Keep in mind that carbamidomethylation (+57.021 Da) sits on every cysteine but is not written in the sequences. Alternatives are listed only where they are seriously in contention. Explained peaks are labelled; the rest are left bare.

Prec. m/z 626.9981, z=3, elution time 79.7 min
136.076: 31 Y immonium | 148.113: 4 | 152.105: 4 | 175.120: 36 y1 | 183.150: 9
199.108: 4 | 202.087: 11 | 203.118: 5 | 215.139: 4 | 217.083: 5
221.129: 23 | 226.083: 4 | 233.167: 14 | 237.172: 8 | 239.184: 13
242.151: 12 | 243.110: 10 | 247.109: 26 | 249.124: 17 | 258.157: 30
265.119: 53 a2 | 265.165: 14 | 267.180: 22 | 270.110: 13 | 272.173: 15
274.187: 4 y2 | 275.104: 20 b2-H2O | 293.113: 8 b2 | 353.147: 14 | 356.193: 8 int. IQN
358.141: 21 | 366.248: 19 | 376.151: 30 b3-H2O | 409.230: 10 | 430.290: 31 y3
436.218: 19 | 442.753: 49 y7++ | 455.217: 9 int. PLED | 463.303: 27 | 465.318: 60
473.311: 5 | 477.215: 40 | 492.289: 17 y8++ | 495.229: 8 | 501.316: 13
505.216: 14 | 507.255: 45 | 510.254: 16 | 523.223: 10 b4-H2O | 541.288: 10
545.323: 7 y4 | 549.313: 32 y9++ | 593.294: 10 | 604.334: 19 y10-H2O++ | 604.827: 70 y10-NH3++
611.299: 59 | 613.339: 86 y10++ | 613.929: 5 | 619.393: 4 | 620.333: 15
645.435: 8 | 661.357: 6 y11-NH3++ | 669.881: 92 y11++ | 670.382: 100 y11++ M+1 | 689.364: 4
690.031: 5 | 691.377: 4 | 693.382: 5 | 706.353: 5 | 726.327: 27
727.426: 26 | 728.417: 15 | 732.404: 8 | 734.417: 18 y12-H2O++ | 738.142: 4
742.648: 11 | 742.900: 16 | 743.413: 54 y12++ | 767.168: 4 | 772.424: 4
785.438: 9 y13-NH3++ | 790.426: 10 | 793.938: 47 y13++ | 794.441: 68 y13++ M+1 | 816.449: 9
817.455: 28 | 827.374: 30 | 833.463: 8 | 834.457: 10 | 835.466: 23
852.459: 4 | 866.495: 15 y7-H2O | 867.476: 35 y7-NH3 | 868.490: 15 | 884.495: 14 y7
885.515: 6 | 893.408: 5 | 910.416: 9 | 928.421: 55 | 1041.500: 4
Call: EYTFIQNVPLEDRVR (0.99)
PTMs: none
Calculated monoisotopic mass: 1877.9636 Da
Share of listed intensity explained: 48%
Protein match: Heterogeneous nuclear ribonucleoprotein U (HNRNPU, Q00839)
Position in protein: 472-486
Protein's organism: Homo sapiens
Residues whose order the peaks leave open: E1-Y2, P9-E11

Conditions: Source organism: Homo sapiens. Peptides were fragmented with HCD.